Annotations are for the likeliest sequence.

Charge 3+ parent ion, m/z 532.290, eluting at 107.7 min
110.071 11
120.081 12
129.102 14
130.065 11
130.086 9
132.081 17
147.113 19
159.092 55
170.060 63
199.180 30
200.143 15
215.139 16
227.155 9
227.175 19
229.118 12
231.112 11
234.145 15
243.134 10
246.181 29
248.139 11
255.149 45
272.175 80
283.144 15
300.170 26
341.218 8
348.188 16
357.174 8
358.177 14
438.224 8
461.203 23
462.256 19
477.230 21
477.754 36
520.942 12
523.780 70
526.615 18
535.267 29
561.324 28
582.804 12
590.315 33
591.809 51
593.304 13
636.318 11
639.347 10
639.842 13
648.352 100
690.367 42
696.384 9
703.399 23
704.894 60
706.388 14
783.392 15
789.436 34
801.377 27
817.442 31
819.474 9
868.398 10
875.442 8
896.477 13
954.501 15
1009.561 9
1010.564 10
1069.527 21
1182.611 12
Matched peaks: {"y1": 147.113, "y2": 234.145, "y3": 348.188, "y4": 477.230, "y5": 590.315, "y6": 703.399, "y7": 817.442, "y8": 954.501, "y8++": 477.754, "y9": 1069.527, "y9++": 535.267, "y10": 1182.611, "y10++": 591.809, "y11++": 648.352, "y12++": 704.894, "b2": 300.170, "y1-H2O": 129.102, "y1-NH3": 130.086, "y10-H2O++": 582.804, "y11-H2O++": 639.347, "y11-NH3++": 639.842, "y12-NH3++": 696.384, "b7-NH3": 875.442, "b7-NH3++": 438.224, "a2": 272.175, "parent-NH3+++": 526.615, "int LI-CO": 199.180, "int LE-CO": 215.139, "int LI": 227.175, "int LD": 229.118, "int LE": 243.134, "int NLL": 341.218, "int LEN": 357.174, "H immonium": 110.071, "W immonium": 159.092}
Call: WLILDHNLLENSK
Estimated confidence: confident
Mods: none | Chemical formula: C73H115N19O21 | Matched intensity: 59% | Bond coverage: 12 of 12 | Species: Homo sapiens | Cleavage: one end was not made by the enzyme

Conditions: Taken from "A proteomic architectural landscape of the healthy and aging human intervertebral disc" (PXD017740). Taxonomy: Homo sapiens. Conditions of this sample: material: intervertebral disc; extract: 4M guanidine hydrochloride extract, tryptic peptides; fraction: high pH reversed-phase fraction 2. enzyme=trypsin. The instrument in this experiment was Orbitrap Fusion Lumos; ions were fragmented by HCD.